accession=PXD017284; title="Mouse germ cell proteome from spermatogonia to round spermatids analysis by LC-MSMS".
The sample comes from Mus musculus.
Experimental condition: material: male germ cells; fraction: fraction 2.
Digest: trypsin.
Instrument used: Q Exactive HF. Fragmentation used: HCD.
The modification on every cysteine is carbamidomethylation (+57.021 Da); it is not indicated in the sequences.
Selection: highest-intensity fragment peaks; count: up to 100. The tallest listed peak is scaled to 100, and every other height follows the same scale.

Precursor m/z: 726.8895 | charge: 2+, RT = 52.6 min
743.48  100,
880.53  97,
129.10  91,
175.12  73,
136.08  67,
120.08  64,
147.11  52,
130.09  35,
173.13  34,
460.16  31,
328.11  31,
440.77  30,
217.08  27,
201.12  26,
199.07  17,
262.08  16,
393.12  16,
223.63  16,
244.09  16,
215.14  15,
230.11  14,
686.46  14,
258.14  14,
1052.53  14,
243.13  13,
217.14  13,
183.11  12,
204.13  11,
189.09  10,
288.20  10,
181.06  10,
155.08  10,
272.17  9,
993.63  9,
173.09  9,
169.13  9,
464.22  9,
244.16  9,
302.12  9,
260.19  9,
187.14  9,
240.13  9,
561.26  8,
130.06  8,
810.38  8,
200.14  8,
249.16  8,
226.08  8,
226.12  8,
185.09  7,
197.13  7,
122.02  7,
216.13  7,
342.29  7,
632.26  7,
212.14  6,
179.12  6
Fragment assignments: 175.12 (y1), 288.20 (y2), 686.46 (y6), 743.48 (y7), 880.53 (y8), 440.77 (y8 2+), 993.63 (y9), 217.08 (b2), 460.16 (b4), 199.07 (b2-H2O), 328.11 (b3-H2O), 189.09 (a2), 230.11 (internal GAT)
Matches:
1. DTENIHGATLLLR (prob. 0.99)
Modified residues: none | Calculated monoisotopic mass: 1451.7732 Da | Mass error: -6.0 ppm | Protein: Zinc finger ZZ-type and EF-hand domain-containing protein 1 (Zzef1, Q5SSH7) | Precursor neutral mass: 1451.764 Da | Order not shown by the fragments: D1-T2, E3-N4, A8-L11